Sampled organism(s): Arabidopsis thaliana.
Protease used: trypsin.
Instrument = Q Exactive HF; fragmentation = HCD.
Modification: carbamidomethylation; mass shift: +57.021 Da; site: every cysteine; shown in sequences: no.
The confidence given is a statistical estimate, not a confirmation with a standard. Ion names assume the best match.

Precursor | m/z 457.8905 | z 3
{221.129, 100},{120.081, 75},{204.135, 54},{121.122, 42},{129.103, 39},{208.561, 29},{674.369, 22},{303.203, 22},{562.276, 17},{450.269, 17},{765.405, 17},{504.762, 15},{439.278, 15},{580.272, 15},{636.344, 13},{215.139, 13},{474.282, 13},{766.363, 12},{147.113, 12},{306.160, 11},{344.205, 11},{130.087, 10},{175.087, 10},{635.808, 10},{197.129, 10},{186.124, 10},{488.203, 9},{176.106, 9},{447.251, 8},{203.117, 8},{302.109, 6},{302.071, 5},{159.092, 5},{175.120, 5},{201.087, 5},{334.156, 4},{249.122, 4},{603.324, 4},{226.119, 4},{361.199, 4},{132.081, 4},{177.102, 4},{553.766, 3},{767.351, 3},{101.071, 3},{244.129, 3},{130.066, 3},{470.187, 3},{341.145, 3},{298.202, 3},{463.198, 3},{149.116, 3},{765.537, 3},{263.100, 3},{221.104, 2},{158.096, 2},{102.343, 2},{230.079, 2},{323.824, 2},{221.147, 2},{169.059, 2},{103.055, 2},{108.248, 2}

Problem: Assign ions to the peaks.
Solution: 120.081 immonium F | 129.103 y1-H2O+ | 130.087 y1-NH3+ | 147.113 y1+ | 159.092 immonium W | 186.124 y2-H2O+ | 204.135 y2+ | 221.129 a2+ | 244.129 internal DK | 249.122 b2+ | 303.203 y3+ | 306.160 internal WF-CO | 334.156 internal WF | 447.251 y7++ | 450.269 y4+ | 463.198 internal EWF | 504.762 y8++ | 553.766 y9-NH3++ | 562.276 y9++ | 635.808 y10++ | 636.344 y5+ | 765.405 y6+

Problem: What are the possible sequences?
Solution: TFDDKEWFVGK - 99%

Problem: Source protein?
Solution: Polyadenylate-binding protein 8 (PAB8, Q9FXA2), residues 288 to 298 (shared; other genes: 3).

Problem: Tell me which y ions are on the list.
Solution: y1, y2, y3, y4, y5, y6, y7, y8, y9 and y10.

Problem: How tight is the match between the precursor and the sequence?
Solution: That is an error of -0.7 ppm, since the calculated m/z is 457.8908.

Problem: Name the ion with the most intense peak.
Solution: What appears at m/z 221.129 is a2+, namely the first 2 residues (TF), charge 1+, minus CO.